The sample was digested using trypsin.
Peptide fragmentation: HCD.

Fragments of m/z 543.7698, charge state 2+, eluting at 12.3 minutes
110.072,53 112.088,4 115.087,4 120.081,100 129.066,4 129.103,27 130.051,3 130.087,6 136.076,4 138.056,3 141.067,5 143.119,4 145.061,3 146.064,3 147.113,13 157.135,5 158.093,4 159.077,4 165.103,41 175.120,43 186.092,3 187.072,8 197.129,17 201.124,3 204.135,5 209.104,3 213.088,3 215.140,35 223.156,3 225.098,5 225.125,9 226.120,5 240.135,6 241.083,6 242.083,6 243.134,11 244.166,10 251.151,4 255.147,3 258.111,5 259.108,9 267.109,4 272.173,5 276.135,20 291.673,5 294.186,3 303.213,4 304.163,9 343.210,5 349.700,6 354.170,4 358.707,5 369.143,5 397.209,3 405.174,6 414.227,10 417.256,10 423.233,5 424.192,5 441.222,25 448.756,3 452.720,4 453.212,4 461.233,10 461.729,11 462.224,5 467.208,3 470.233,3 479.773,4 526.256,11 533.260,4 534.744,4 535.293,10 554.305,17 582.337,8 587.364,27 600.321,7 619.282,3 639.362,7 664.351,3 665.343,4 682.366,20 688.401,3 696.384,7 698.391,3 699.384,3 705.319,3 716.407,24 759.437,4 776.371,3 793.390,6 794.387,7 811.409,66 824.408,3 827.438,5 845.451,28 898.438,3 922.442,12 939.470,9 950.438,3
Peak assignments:
y1 175.120
y2 304.163
y3 441.222
y4 554.305
y5 682.366
y6 811.409
y7 939.470
y7++ 470.233
b2 276.135
b3 405.174
y1-NH3 158.093
y3-NH3 424.192
y5-H2O 664.351
y5-NH3 665.343
y6-H2O 793.390
y6-NH3 794.387
y7-NH3 922.442
y7-H2O++ 461.233
y7-NH3++ 461.729
b2-NH3 259.108
internal IH-CO 223.156
internal IH 251.151
internal QE 258.111
internal HE 267.109
immonium H 110.072
immonium R-NH3 112.088
immonium F 120.081
Candidates, best first:
1. FQEQIHER	99%
Mods: none; Chemical formula: C47H71N15O15; Monoisotopic mass: 1085.5254 Da; Precursor neutral mass: 1085.525 Da; Stretches of unproven order: none
Looks chimeric with: ELEEGINKR, charge 2, m/z 544.29; its peaks: b2 243.134, y2 303.213, y3 417.256, y5 587.364, y6 716.407, y7 845.451